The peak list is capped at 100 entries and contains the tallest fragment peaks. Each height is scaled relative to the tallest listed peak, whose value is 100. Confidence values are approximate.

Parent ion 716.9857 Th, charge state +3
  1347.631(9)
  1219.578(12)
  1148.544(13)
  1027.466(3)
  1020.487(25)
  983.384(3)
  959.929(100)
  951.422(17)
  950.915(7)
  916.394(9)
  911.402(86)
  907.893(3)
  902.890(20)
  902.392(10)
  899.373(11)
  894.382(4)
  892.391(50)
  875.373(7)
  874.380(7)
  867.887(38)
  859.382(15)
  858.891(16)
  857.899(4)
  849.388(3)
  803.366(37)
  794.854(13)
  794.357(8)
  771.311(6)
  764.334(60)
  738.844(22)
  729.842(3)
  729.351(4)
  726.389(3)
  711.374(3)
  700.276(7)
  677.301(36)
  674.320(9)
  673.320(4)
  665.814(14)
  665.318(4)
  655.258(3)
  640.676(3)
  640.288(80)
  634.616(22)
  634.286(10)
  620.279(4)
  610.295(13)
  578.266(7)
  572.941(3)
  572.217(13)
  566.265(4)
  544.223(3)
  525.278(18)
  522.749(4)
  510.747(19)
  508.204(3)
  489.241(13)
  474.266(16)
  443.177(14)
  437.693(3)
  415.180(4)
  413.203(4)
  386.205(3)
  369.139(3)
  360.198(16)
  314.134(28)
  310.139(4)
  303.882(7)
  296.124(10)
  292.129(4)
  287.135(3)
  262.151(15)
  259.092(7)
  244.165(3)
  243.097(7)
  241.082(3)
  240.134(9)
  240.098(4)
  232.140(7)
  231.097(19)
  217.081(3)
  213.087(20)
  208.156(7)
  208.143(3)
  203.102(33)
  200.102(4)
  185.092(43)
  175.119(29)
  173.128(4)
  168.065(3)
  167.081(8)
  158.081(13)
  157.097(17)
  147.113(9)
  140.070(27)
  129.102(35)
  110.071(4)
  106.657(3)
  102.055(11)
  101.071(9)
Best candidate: ETPSEEEQAQKQSGMEQGR
P(correct): 99%
Modifications: none
Calculated mass: 2147.9389 Da
Mass error: -1.7 ppm
Matched intensity: 75%
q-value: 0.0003
Protein: Coiled-coil domain-containing protein 9B (CCDC9B, Q6ZUT6)
Location: 361-379
Species: Homo sapiens
Measured neutral mass: 2147.935 Da
Residues whose order the peaks leave open: E1-T2
Assigned peaks: y1 175.119, y2 232.140, y3 360.198, y4 489.241, y5 620.279, y6 677.301, y7 764.334, y8 892.391, y9 1020.487, y9²⁺ 510.747, y10 1148.544, y11 1219.578, y11²⁺ 610.295, y12 1347.631, y12²⁺ 674.320, y13²⁺ 738.844, y14²⁺ 803.366, y15²⁺ 867.887, y16²⁺ 911.402, y17²⁺ 959.929, y17³⁺ 640.288, b2 231.097, b4 415.180, b5 544.223, y8-H2O 874.380, y8-NH3 875.373, y8-H2O²⁺ 437.693, y10-NH3²⁺ 566.265, y12-H2O²⁺ 665.318, y12-NH3²⁺ 665.814, y13-H2O²⁺ 729.842, y14-H2O²⁺ 794.357, y14-NH3²⁺ 794.854, y16-H2O²⁺ 902.392, y16-NH3²⁺ 902.890, y17-NH3²⁺ 951.422, b2-H2O 213.087, b3-H2O 310.139, b6-H2O 655.258, b9-H2O 983.384, a1 102.055, a2 203.102, PS-CO internal 157.097, PS-H2O internal 167.081, PS internal 185.092, QA internal 200.102, SE internal 217.081, EE-H2O internal 241.082, EE internal 259.092, PSE-H2O internal 296.124, PSE internal 314.134, PSEE internal 443.177, PSEEE internal 572.217, PSEEEQ internal 700.276, imm(Q) 101.071

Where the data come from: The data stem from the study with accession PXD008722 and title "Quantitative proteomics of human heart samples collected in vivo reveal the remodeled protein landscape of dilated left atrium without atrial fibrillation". Sample: Homo sapiens. The sample: material: right atrium biopsy; clinical group: mitral valve regurgitation; fraction: 4. Protease used: trypsin. Fragmentation was carried out by HCD, with Q Exactive as the instrument.